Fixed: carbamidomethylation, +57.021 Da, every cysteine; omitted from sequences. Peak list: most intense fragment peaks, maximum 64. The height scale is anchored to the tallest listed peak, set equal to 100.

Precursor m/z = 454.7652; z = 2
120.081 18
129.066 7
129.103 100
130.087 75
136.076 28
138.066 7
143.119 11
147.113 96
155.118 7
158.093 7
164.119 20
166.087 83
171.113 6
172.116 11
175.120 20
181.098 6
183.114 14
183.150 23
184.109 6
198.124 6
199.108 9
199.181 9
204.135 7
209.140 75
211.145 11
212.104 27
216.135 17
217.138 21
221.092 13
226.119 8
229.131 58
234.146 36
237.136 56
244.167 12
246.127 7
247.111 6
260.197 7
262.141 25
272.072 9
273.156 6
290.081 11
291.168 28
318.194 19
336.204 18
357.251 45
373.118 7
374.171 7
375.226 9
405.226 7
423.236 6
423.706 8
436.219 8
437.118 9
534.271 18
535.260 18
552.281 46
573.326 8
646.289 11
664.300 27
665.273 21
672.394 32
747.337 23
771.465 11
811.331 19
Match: HVVSEPIK
Reliability: 99%
Formula: C41H69N11O12
Precursor error: +3.4 ppm
Observed mass: 907.516 Da
What each peak is: 129.10 y1-H2O | 130.09 y1-NH3 | 147.11 y1 | 209.14 a2 | 237.14 b2 | 260.20 y2 | 318.19 b3-H2O | 336.20 b3 | 357.25 y3 | 405.23 b4-H2O | 423.24 b4 | 534.27 b5-H2O | 552.28 b5 | 573.33 y5 | 672.39 y6 | 771.47 y7

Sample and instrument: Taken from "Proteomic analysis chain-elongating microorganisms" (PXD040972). Protease: trypsin. Instrument: Q Exactive (fragmentation by HCD).